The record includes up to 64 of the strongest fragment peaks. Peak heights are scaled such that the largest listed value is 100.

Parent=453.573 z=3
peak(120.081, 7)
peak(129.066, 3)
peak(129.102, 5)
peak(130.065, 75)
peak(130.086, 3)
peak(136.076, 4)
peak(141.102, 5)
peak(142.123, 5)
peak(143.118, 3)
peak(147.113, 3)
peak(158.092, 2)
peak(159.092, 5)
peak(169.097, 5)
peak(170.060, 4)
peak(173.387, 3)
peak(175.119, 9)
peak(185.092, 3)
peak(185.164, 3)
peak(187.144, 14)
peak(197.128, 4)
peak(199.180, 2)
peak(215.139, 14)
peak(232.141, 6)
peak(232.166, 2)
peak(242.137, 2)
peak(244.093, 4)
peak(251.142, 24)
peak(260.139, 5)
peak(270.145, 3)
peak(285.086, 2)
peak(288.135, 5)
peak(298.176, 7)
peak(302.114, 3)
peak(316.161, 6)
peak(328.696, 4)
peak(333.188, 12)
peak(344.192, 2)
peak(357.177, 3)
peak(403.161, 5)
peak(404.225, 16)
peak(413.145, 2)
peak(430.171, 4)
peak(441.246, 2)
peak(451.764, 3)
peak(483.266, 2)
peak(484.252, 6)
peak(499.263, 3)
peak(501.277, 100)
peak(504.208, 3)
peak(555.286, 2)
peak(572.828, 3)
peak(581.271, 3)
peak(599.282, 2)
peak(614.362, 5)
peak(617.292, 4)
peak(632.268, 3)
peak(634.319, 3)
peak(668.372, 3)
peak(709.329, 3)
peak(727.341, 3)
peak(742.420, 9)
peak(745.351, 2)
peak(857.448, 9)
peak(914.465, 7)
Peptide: ITTWN(deam)QLPATGR
Probability correct: 0.99
PTMs: deamidation on N5; Intensity explained: 65%; Cleavages seen: 9 of 11; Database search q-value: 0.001; Measured neutral mass: 1357.697 Da; Order not shown by the fragments: I1-T2, T3-W4
Matched peaks: 501.277 is y5 | 251.142 is y5(2+) | 404.225 is y4 | 215.139 is b2 | 187.144 is a2 | 333.188 is y3 | 175.119 is y1 | 742.420 is y7 | 857.448 is y8 | 298.176 is b3-H2O | 484.252 is b4-H2O | 316.161 is y3-NH3 | 232.141 is y2 | 614.362 is y6 | 288.135 is internal-TW | 260.139 is internal-TW-CO | 403.161 is internal-TWN(deam) | 169.097 is internal-PA | 159.092 is Imm-W | 141.102 is internal-PA-CO | 244.093 is internal-N(deam)Q | 617.292 is b5 | 197.128 is b2-H2O | 430.171 is internal-WN(deam)Q | 302.114 is internal-WN(deam) | 270.145 is internal-PAT | 504.208 is internal-TTWN(deam) | 357.177 is internal-N(deam)QL | 727.341 is b6-H2O | 158.092 is y1-NH3 | 745.351 is b6 | 483.266 is y5-H2O | 242.137 is y5-H2O(2+) | 599.282 is b5-H2O

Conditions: Experimental condition: organism: human gut microbiota; material: fecal microbes (stool). Protease used: trypsin. Data were collected with HCD fragmentation on Orbitrap Fusion.